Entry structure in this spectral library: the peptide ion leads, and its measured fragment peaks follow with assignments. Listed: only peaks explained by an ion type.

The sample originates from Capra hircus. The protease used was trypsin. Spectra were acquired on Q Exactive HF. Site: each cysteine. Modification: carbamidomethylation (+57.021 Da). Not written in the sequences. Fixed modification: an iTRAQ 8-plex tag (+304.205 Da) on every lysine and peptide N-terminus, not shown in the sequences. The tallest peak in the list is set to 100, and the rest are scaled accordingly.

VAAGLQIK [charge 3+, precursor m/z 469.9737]
101.07	29	immonium Q
129.07	7	internal AG
171.11	6	internal GL
200.10	4	internal AAG
226.16	2	y1^2
305.21	22	tag ion
376.28	14	a1
404.28	70	b1
447.32	5	a2
451.31	71	y1
475.31	56	b2
518.35	5	a3
546.35	25	b3
564.40	34	y2
575.38	3	a4
603.37	100	b4
675.43	12	y3-17
688.46	9	a5
692.45	3	y3
716.45	16	b5
844.51	8	b6
Chance of being right: 0.99

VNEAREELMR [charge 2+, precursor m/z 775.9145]
112.09	15	immonium R-17
158.09	14	y1-17
175.12	100	y1
289.14	8	y2-17
305.21	15	tag ion
306.16	8	y2
376.28	8	a1
404.28	41	b1
419.24	29	y3
518.32	9	b2
548.29	19	y4
566.79	14	b7^2
623.34	13	b8^2
647.36	16	b3
677.33	17	y5
718.39	10	b4
766.92	8	prec-18^2
767.40	61	prec-17^2
857.48	9	b5-17
887.44	13	y7-17
986.52	8	b6-17
1104.59	12	a7
1115.56	12	b7-17
1130.52	22	y9-17
1132.59	17	b7
1147.57	8	y9
1228.62	8	b8-17
1376.70	14	b9
Chance of being right: 0.99

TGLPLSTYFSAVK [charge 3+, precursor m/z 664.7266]
136.08	100	immonium Y
298.17	4	internal PLS
305.21	11	tag ion
451.31	43	y1
463.28	25	b2
548.37	17	a3
550.38	24	y2
576.36	95	b3
621.42	7	y3
708.45	14	y4
786.50	17	b5
855.52	18	y5
873.53	4	b6
956.57	20	b7-18
974.58	8	b7
Chance of being right: 0.99